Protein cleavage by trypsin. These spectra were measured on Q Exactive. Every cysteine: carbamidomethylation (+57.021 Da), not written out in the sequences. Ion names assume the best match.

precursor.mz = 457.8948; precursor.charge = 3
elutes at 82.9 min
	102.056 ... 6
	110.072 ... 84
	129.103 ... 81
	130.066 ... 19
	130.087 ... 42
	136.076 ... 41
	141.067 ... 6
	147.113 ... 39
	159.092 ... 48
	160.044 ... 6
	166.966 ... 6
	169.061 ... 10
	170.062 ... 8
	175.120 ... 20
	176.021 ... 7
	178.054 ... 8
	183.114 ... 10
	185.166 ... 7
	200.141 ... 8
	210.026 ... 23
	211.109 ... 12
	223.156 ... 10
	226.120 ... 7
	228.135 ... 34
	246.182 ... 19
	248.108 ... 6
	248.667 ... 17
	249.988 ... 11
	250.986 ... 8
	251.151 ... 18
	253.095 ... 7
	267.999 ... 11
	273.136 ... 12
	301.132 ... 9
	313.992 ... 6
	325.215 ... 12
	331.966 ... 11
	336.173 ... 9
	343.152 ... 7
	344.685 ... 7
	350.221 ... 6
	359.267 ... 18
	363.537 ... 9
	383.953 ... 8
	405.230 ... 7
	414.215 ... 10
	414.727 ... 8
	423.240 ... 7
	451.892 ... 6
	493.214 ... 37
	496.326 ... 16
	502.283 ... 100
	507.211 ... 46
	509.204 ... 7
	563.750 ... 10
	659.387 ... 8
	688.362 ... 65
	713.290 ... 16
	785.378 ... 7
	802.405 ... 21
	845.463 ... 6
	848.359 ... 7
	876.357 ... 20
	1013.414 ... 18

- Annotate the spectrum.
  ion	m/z
y1 +K	147.113
y2 +V	246.182
y3 +I	359.267
y4 +H	496.326
y4(2+)	248.667
y5 +Y	659.387
y6 +W	845.463
y6(2+)	423.240
y8(3+) +DK	363.537
b2 +(-17.03)-QG	169.061
b6	713.290
b7 +Y	876.357
b8 +H	1013.414
b8(2+)	507.211
b9(2+) +I	563.750
y1-H2O	129.103
y1-NH3	130.087
y6-NH3(2+)	414.727
b5-H2O	509.204
a2	141.067
a7	848.359
precursor-H2O(3+)	451.892
internal HI-CO	223.156
internal HI	251.151
internal YH-CO	273.136
internal YH	301.132
internal HIV	350.221
internal YHI	414.215
Imm-H	110.072
Imm-Y	136.076
Imm-W	159.092

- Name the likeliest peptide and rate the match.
  (-17.03)-QGDDKWYHIVK (high, 99%)